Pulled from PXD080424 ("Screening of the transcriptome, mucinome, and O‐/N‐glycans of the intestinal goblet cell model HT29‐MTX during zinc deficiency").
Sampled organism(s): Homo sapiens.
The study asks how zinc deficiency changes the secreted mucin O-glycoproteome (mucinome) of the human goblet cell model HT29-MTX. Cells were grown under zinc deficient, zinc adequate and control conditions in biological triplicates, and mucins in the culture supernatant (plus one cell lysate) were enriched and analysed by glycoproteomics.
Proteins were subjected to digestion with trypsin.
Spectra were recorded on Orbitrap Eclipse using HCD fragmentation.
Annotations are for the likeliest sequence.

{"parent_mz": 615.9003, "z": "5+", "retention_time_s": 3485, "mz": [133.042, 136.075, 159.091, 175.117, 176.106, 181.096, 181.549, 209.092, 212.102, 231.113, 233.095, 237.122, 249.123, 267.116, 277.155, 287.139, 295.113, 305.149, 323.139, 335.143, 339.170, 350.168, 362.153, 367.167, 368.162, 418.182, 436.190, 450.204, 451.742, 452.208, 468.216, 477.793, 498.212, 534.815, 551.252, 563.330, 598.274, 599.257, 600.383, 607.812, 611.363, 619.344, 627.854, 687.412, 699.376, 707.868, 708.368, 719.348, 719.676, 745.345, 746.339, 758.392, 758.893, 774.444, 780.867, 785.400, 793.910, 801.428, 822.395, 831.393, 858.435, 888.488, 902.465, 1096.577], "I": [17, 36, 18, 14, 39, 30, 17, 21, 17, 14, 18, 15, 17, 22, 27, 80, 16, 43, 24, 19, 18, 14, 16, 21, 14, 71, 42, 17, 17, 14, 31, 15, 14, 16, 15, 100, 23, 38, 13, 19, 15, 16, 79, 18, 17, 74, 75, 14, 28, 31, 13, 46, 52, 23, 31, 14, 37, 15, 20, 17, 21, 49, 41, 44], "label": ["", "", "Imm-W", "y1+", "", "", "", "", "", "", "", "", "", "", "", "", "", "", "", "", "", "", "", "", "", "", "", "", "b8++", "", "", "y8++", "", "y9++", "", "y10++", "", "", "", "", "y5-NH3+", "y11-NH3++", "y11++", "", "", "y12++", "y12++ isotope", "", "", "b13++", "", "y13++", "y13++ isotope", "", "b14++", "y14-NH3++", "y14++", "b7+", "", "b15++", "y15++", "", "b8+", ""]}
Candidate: KKGETWATPNC(cam)SEATC(cam)EGNNVISLRPR [fairly confident]
Mods: carbamidomethylation on C11 and carbamidomethylation on C16 | Intensity explained: 41% | Bonds covered: 11 of 26 | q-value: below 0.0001 | Protein match: Mucin-5AC (MUC5AC, P98088) | Residues: 4860-4886 | Taxon: Homo sapiens | Measured neutral mass: 3074.465 Da | Residues whose order the peaks leave open: K1-A7, P9-S12, N20-P26